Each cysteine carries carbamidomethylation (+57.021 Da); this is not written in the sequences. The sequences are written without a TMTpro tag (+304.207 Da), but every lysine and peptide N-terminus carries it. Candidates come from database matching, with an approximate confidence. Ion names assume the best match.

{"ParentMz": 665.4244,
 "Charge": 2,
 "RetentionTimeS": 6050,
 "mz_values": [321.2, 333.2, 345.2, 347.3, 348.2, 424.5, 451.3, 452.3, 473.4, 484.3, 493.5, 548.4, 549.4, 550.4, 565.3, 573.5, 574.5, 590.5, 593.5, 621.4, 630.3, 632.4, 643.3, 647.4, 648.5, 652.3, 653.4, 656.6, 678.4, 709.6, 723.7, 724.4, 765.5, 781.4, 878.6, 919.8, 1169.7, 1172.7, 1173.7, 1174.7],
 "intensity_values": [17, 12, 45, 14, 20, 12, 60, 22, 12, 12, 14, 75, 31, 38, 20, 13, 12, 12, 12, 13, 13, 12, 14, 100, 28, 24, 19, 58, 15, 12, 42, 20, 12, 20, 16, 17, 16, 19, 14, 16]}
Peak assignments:
* 451.3 = y1
* 550.4 = y2
* 678.4 = y4
* 765.5 = y5
* 878.6 = y6
* 452.3 = b1
* 565.3 = b2
* 652.3 = b3
* 656.6 = parent-H2O++
Suggested sequence: FLSAGVK [55%]; FLLGGSK [45%]
More than one peptide fits the precursor and some of the fragments.

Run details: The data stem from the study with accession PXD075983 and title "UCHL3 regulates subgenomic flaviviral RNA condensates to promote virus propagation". The specimen is from Homo sapiens. Recorded for this sample: strain: HEK293; material: streptavidin pulldown of cell lysate; extract: biotinylated proteins (BASU proximity labelling, streptavidin enrichment); mixed conditions: ZIKV sfRNA-BoxB or control RNA motif, Zika virus or mock infection. The digesting enzyme was trypsin. How were the spectra acquired? On Q Exactive HF, using CID. Fragment m/z values are accurate only to about 0.5.